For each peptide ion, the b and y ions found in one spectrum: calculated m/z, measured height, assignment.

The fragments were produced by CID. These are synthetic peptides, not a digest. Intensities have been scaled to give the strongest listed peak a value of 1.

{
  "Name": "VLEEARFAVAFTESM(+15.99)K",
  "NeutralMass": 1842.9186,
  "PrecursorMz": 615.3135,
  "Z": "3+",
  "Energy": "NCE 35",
  "peak_list": [[213.160, 0.090, "b2"], [255.615, 0.030, "y4++"], [294.148, 0.030, "y2"], [342.202, 0.040, "b3"], [349.695, 0.020, "b6++"], [379.673, 0.180, "y6++"], [381.180, 0.190, "y3"], [415.192, 0.140, "y7++"], [423.229, 0.050, "b7++"], [458.748, 0.470, "b8++"], [464.726, 0.170, "y8++"], [471.245, 0.060, "b4"], [500.244, 0.210, "y9++"], [508.282, 0.810, "b9++"], [510.223, 0.340, "y4"], [542.282, 0.070, "b5"], [543.801, 1.000, "b10++"], [573.779, 0.110, "y10++"], [651.829, 0.080, "y11++"], [667.859, 0.240, "b12++"], [687.348, 0.070, "y12++"], [698.383, 0.090, "b6"], [732.380, 0.150, "b13++"], [751.869, 0.120, "y13++"], [758.339, 0.730, "y6"], [775.896, 0.040, "b14++"], [816.390, 0.920, "y14++"], [829.376, 0.570, "y7"], [845.452, 0.070, "b7"], [849.414, 0.170, "b15++"], [872.932, 0.050, "y15++"], [916.489, 0.270, "b8"], [928.444, 0.160, "y8"], [999.482, 0.030, "y9"], [1015.557, 0.180, "b9"], [1086.594, 0.120, "b10"], [1233.663, 0.020, "b11"]]
}

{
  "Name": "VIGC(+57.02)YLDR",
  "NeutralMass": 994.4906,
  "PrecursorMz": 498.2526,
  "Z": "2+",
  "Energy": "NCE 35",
  "peak_list": [[175.119, 0.070, "y1"], [213.160, 0.220, "b2"], [270.181, 0.030, "b3"], [290.146, 0.050, "y2"], [392.176, 0.040, "y6++"], [403.230, 0.040, "y3"], [430.212, 0.040, "b4"], [448.718, 0.070, "y7++"], [566.293, 0.080, "y4"], [593.275, 0.030, "b5"], [706.359, 0.030, "b6"], [726.324, 0.050, "y5"], [783.345, 1.000, "y6"], [821.386, 0.020, "b7"], [896.429, 0.020, "y7"]]
}

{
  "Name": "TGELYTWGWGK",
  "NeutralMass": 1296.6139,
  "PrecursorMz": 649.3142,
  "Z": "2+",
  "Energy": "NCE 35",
  "peak_list": [[204.134, 0.100, "y2"], [288.119, 0.250, "b3"], [390.214, 0.160, "y3"], [401.203, 0.310, "b4"], [447.235, 0.390, "y4"], [449.216, 0.020, "y7++"], [505.758, 0.050, "y8++"], [564.266, 0.290, "b5"], [570.280, 0.070, "y9++"], [598.790, 0.030, "y10++"], [633.314, 0.340, "y5"], [665.314, 0.070, "b6"], [734.362, 0.800, "y6"], [851.393, 0.090, "b7"], [897.425, 1.000, "y7"], [908.415, 0.070, "b8"], [1010.509, 0.400, "y8"], [1094.494, 0.210, "b9"], [1139.552, 0.060, "y9"], [1151.516, 0.040, "b10"], [1196.573, 0.010, "y10"]]
}

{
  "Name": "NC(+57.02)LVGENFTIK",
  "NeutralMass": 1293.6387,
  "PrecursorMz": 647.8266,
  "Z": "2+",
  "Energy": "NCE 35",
  "peak_list": [[260.197, 0.020, "y2"], [275.081, 0.250, "b2"], [361.245, 0.040, "y3"], [388.165, 0.490, "b3"], [487.233, 0.310, "b4"], [508.313, 0.040, "y4"], [544.255, 0.030, "b5"], [590.805, 0.050, "y10++"], [622.356, 0.090, "y5"], [673.297, 0.020, "b6"], [751.398, 0.080, "y6"], [787.340, 0.010, "b7"], [808.420, 1.000, "y7"], [907.488, 0.520, "y8"], [934.409, 0.020, "b8"], [1020.572, 0.290, "y9"], [1035.456, 0.020, "b9"], [1148.541, 0.030, "b10"]]
}

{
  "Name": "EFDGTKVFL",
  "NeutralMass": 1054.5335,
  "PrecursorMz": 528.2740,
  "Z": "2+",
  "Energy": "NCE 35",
  "peak_list": [[277.118, 0.119, "b2"], [279.170, 1.000, "y2"], [378.239, 0.104, "y3"], [390.219, 0.104, "y7++"], [392.145, 0.060, "b3"], [449.167, 0.030, "b4"], [462.727, 0.343, "b8++"], [463.753, 0.075, "y8++"], [506.334, 0.955, "y4"], [550.214, 0.045, "b5"], [607.381, 0.149, "y5"], [664.403, 0.284, "y6"], [678.309, 0.060, "b6"], [777.378, 0.239, "b7"], [779.430, 0.657, "y7"], [924.446, 0.269, "b8"]]
}

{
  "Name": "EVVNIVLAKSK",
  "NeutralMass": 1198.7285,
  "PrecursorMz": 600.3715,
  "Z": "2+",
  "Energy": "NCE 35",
  "peak_list": [[229.118, 0.182, "b2"], [234.145, 0.227, "y2"], [328.187, 0.045, "b3"], [362.240, 0.136, "y3"], [433.277, 0.318, "y4"], [436.782, 0.091, "y8++"], [442.230, 0.091, "b4"], [486.316, 0.864, "y9++"], [527.319, 0.091, "b10++"], [535.850, 0.182, "y10++"], [546.361, 0.455, "y5"], [555.314, 0.182, "b5"], [645.429, 1.000, "y6"], [654.382, 0.091, "b6"], [758.513, 0.318, "y7"], [767.466, 0.091, "b7"], [838.503, 0.136, "b8"], [872.556, 0.636, "y8"], [971.625, 0.455, "y9"], [1053.630, 0.091, "b10"]]
}

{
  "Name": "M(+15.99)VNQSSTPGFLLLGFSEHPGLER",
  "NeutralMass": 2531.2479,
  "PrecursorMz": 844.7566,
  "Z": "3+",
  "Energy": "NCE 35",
  "peak_list": [[247.111, 0.020, "b2"], [361.154, 0.050, "b3"], [489.213, 0.080, "b4"], [536.265, 0.010, "y9++"], [564.775, 0.020, "y10++"], [571.320, 0.080, "y5"], [576.245, 0.070, "b5"], [621.317, 0.020, "y11++"], [663.277, 0.010, "b6"], [677.859, 0.010, "y12++"], [708.379, 0.030, "y6"], [734.401, 0.020, "y13++"], [764.324, 0.020, "b7"], [807.936, 0.020, "y14++"], [836.446, 0.030, "y15++"], [884.973, 0.380, "y16++"], [924.453, 0.030, "y8"], [935.497, 0.210, "y17++"], [979.013, 0.580, "y18++"], [981.475, 0.040, "b18++"], [1022.529, 0.820, "y19++"], [1071.522, 0.020, "y9"], [1086.558, 0.310, "y20++"], [1128.543, 0.050, "y10"], [1143.579, 1.000, "y21++"], [1241.627, 0.020, "y11"]]
}

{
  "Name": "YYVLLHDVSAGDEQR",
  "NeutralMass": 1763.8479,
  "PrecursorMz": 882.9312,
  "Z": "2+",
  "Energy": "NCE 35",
  "peak_list": [[303.178, 0.041, "y2"], [327.134, 0.137, "b2"], [381.672, 0.041, "y7++"], [426.202, 0.137, "b3"], [432.220, 0.110, "y3"], [488.720, 0.014, "y9++"], [502.266, 0.041, "b8++"], [539.286, 0.096, "b4"], [547.247, 0.027, "y4"], [557.250, 0.123, "y10++"], [581.301, 0.027, "b10++"], [604.269, 0.151, "y5"], [613.792, 0.027, "y11++"], [652.370, 0.110, "b5"], [667.325, 0.041, "b12++"], [670.334, 0.137, "y12++"], [675.306, 0.164, "y6"], [719.868, 0.178, "y13++"], [731.846, 0.014, "b13++"], [762.338, 0.384, "y7"], [789.429, 0.274, "b6"], [795.875, 0.027, "b14++"], [801.400, 0.068, "y14++"], [861.406, 0.356, "y8"], [904.456, 0.151, "b7"], [976.433, 0.521, "y9"], [1003.525, 0.192, "b8"], [1090.557, 0.082, "b9"], [1113.492, 1.000, "y10"], [1161.594, 0.055, "b10"], [1218.615, 0.027, "b11"], [1226.576, 0.329, "y11"], [1333.642, 0.096, "b12"], [1339.660, 0.110, "y12"], [1438.729, 0.014, "y13"], [1462.685, 0.041, "b13"], [1590.743, 0.041, "b14"]]
}

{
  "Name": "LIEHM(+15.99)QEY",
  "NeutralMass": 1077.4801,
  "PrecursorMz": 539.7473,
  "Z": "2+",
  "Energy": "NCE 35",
  "peak_list": [[182.081, 0.240, "y1"], [227.175, 0.150, "b2"], [247.142, 0.050, "b4++"], [311.124, 0.040, "y2"], [356.218, 0.020, "b3"], [384.689, 0.070, "b6++"], [426.663, 0.070, "y6++"], [439.182, 0.020, "y3"], [449.210, 1.000, "b7++"], [483.205, 0.020, "y7++"], [493.277, 0.040, "b4"], [586.218, 0.030, "y4"], [640.312, 0.060, "b5"], [723.277, 0.050, "y5"], [768.371, 0.280, "b6"], [852.319, 0.320, "y6"], [897.413, 0.750, "b7"], [965.403, 0.020, "y7"]]
}

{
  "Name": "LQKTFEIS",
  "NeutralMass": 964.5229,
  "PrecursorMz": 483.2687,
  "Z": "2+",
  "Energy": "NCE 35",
  "peak_list": [[219.134, 0.100, "y2"], [242.150, 0.270, "b2"], [348.177, 0.030, "y3"], [370.245, 0.050, "b3"], [374.205, 0.070, "b6++"], [426.727, 0.100, "y7++"], [430.747, 1.000, "b7++"], [471.293, 0.040, "b4"], [495.245, 0.010, "y4"], [596.293, 0.040, "y5"], [618.361, 0.050, "b5"], [724.388, 0.590, "y6"], [747.404, 0.380, "b6"], [852.446, 0.060, "y7"], [860.488, 0.130, "b7"]]
}

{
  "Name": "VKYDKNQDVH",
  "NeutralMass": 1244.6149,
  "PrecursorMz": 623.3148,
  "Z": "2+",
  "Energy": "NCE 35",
  "peak_list": [[228.171, 0.120, "b2"], [255.145, 0.400, "y2"], [370.172, 0.050, "y3"], [391.234, 0.090, "b3"], [438.732, 0.020, "b7++"], [496.246, 0.030, "b8++"], [506.261, 0.120, "b4"], [509.733, 0.240, "y8++"], [545.780, 0.210, "b9++"], [573.781, 0.410, "y9++"], [612.274, 0.170, "y5"], [634.356, 0.100, "b5"], [740.369, 0.240, "y6"], [748.399, 0.050, "b6"], [855.396, 0.190, "y7"], [876.457, 0.040, "b7"], [991.484, 1.000, "b8"], [1018.459, 0.780, "y8"], [1090.553, 0.790, "b9"], [1146.554, 0.010, "y9"]]
}

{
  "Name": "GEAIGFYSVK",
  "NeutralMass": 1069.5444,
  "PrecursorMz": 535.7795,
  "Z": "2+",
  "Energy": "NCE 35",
  "peak_list": [[187.071, 0.130, "b2"], [246.181, 0.010, "y2"], [258.108, 0.280, "b3"], [333.213, 0.060, "y3"], [371.193, 0.300, "b4"], [428.214, 0.050, "b5"], [442.747, 0.120, "y8++"], [496.277, 0.090, "y4"], [575.282, 0.060, "b6"], [643.345, 0.110, "y5"], [700.366, 1.000, "y6"], [738.346, 0.050, "b7"], [813.451, 0.250, "y7"], [825.378, 0.020, "b8"], [884.488, 0.310, "y8"], [924.446, 0.050, "b9"]]
}